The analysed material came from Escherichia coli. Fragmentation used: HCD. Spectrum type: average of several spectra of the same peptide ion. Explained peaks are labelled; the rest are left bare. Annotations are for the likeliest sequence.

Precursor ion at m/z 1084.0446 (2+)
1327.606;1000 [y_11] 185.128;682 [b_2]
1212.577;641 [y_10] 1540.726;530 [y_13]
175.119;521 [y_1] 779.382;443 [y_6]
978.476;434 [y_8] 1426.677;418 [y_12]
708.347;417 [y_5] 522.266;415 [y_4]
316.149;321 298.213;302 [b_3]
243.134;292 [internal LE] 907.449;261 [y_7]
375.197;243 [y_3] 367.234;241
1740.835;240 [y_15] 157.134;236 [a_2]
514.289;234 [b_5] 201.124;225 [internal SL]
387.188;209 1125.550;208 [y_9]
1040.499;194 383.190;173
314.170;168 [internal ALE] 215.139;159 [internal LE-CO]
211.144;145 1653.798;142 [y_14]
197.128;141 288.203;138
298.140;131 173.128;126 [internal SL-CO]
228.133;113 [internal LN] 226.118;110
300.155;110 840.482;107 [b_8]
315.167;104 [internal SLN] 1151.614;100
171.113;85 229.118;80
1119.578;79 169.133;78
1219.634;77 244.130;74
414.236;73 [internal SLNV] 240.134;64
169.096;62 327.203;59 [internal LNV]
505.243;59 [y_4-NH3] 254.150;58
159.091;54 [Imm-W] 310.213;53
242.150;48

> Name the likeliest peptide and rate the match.
- IALESLNVDSFAQAWFAER, 99%

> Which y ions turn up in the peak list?
y1, y3, y4, y5, y6, y7, y8, y9, y10, y11, y12, y13, y14 and y15.

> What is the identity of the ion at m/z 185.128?
The ion observed at m/z 185.128 is b_2. It represents the first 2 residues (IA), charge 1+.